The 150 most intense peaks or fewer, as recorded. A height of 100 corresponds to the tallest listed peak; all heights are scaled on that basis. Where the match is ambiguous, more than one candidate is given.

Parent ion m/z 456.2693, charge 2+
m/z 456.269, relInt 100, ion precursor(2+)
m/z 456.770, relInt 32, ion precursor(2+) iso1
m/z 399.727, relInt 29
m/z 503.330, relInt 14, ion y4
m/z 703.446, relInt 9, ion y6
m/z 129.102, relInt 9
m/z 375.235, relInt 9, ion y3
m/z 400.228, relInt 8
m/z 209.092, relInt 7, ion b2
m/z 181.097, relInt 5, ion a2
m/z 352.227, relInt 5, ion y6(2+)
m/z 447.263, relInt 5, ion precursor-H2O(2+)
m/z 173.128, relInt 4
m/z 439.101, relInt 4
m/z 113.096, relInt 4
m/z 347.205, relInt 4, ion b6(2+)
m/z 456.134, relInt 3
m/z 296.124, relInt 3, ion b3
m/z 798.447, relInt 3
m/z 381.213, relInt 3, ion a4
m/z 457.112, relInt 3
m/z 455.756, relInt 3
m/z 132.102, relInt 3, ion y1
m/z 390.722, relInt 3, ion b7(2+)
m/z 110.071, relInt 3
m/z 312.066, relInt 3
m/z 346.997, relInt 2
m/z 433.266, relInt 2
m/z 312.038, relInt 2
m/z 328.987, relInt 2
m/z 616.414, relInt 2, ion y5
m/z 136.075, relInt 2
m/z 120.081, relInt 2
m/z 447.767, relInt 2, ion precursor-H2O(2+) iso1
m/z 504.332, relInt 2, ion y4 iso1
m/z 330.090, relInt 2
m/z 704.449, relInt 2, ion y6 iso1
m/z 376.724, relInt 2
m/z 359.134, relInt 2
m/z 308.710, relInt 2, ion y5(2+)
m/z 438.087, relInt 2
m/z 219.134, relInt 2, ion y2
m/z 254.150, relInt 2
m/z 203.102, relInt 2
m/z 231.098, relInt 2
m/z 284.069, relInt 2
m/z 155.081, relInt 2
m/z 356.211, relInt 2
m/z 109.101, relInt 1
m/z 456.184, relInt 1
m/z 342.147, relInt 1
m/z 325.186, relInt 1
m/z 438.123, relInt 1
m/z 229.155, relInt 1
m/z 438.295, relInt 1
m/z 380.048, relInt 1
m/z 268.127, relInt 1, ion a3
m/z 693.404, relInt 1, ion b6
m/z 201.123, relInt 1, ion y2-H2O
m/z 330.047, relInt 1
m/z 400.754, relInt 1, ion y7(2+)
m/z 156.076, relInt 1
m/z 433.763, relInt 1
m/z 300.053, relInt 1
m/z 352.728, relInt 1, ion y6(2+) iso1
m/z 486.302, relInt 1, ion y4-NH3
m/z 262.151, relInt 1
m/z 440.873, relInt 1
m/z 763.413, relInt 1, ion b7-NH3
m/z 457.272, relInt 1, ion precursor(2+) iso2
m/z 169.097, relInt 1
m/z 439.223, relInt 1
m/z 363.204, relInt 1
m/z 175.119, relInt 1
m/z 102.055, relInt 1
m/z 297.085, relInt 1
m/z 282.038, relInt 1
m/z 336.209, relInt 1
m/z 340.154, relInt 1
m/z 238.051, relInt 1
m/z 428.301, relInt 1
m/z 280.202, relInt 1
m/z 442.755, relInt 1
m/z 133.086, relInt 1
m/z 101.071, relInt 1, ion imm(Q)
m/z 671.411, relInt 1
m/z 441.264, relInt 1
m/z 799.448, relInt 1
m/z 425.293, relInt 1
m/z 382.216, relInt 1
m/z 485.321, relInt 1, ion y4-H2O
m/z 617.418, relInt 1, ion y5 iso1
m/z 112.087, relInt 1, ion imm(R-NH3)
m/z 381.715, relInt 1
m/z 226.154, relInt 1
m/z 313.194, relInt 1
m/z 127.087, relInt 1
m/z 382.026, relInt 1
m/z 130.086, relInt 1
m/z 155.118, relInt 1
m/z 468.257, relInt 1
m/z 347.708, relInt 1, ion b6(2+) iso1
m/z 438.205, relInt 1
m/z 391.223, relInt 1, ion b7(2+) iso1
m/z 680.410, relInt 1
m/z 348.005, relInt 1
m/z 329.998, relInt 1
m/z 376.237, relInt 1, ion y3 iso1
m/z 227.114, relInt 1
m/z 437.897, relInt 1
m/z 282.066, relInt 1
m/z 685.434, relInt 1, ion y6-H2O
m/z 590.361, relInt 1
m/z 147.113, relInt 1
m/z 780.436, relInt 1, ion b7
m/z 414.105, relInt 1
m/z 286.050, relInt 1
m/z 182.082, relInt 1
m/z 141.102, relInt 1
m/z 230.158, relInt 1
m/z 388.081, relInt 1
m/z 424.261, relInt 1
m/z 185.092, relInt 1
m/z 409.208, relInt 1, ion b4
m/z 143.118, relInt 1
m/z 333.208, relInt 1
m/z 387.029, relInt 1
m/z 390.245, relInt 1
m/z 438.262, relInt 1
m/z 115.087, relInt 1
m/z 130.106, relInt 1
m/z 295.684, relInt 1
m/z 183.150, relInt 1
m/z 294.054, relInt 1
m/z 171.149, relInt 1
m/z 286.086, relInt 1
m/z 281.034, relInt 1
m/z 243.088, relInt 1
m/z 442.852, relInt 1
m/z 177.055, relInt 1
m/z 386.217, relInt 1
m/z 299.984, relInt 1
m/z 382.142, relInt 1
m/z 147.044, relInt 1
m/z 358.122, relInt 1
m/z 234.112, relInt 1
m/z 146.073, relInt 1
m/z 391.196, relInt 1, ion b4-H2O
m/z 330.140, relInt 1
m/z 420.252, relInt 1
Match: [Gln->pyro-Glu]-QPSLKRSL, probability 0.99
Modified residues: cyclisation to pyroglutamate on the N-terminus
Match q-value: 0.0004
Source protein: 26S proteasome non-ATPase regulatory subunit 3 (PSMD3, O43242)
Residues: 350-357
Species: Homo sapiens
Precursor neutral mass: 910.524 Da
Stretches of unproven order: none

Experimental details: Biological source: Homo sapiens. Recorded for this sample: strain: LP-1; material: cell line MHC class I immunopeptides; extract: 50% acetonitrile C18 elution. There was no protease digestion in this experiment. How were the spectra acquired? On Q Exactive, using HCD.